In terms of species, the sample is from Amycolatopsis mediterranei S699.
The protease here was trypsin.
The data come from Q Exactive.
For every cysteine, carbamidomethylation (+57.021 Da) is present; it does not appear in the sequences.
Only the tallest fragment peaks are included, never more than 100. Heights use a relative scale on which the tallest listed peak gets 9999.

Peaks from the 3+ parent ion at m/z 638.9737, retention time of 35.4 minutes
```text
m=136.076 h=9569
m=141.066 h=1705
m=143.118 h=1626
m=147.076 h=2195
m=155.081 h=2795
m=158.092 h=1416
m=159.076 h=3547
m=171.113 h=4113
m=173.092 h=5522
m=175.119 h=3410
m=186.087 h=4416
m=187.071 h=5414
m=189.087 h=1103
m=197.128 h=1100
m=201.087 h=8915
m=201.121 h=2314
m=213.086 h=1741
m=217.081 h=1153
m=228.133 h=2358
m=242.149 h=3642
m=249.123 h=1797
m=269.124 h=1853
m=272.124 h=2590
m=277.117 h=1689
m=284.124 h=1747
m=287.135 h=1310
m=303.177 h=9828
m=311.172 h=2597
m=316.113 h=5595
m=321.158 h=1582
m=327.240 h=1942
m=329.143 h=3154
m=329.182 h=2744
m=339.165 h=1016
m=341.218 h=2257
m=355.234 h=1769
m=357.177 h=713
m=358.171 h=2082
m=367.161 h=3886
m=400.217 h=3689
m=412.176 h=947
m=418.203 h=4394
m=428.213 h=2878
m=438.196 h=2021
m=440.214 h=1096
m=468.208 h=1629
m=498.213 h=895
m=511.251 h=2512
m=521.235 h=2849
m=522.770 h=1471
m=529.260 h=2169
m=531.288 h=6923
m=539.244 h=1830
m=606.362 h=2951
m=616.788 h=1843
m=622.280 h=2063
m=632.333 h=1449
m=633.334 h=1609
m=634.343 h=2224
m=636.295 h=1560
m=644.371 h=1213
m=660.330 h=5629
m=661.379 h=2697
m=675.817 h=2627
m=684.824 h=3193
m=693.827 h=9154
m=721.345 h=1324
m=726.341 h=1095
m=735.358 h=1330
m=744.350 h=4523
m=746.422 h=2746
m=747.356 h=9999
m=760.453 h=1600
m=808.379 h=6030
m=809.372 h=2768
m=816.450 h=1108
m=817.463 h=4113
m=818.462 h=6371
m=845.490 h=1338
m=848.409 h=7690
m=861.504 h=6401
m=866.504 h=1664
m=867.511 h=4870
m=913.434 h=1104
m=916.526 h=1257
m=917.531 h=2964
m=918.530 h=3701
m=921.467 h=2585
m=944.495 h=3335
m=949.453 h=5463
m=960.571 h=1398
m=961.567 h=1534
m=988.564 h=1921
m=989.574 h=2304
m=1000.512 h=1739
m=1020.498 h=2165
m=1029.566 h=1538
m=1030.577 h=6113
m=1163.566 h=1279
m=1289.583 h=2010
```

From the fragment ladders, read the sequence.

From precursor m/z 638.9737 and charge 3+, the neutral mass comes to 1913.899 Da.

In the y series, reading runs from the C-terminus and begins at water plus a proton (19.018):
y1 175.119: +156.101 = R
y? 303.177: +128.058 = a gap, perhaps Q, or A + G
y? 418.203: +115.026 = D
y? 531.288: +113.085 = L/I
y? 660.330: +129.042 = E
y? 747.356: +87.026 = S
y? 848.409: +101.053 = T
y? 949.453: +101.044 = T
y? 1020.498: +71.045 = A
y? 1289.583: +269.085 = a gap, not read here
The whole peptide (MH+) lies 625.32 above the last y ion, matching a gap, not read here

Starting from a proton (1.007), the b series reads from the N-terminus:
b2 201.087: +200.080 = a gap, perhaps A + E
b3 272.124: +71.037 = A
b4 329.143: +57.019 = G
b5 428.213: +99.070 = V
b6 529.260: +101.047 = T

b 529.260 plus y 1289.583 differs from the neutral mass plus two protons by 97.07 = P

Together the steps give {200.080}AGVTP{269.085}ATTSELD{128.058}R, with each open stretch written as its mass. Leu and Ile weigh the same, so both are written L.

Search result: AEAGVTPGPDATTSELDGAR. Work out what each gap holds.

AE weighs 200.080, for the gap of 200.080.
GPD weighs 269.101, for the gap of 269.085.
GA weighs 128.059, for the gap of 128.058.
The peptide's calculated mass is 1913.897 Da.

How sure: 0.99
Assignments:
y1	175.119
y3	303.177
y4	418.203
y5	531.288
y6	660.330
y7	747.356
y8	848.409
y9	949.453
y10	1020.498
y12(2+)	616.788
y13	1289.583
y14(2+)	693.827
y15(2+)	744.350
b2	201.087
b3	272.124
b4	329.143
b5	428.213
b6	529.260
y1-NH3	158.092
y13-H2O(2+)	636.295
y14-H2O(2+)	684.824
y19-H2O(2+)	913.434
b6-H2O	511.251
a2	173.092
a5	400.217
internal-AGV	228.133
internal-PDA	284.124
internal-AGVT	329.182
internal-EAGV	357.177
internal-PGPD	367.161
internal-PGPDA	438.196
internal-PGPDAT	539.244
Further peaks fit a co-eluting peptide: IGALISTGADTTR (2+), giving b2 171.113, b3 242.149, b4 355.234, y7 721.345, y8 808.379, y9 921.467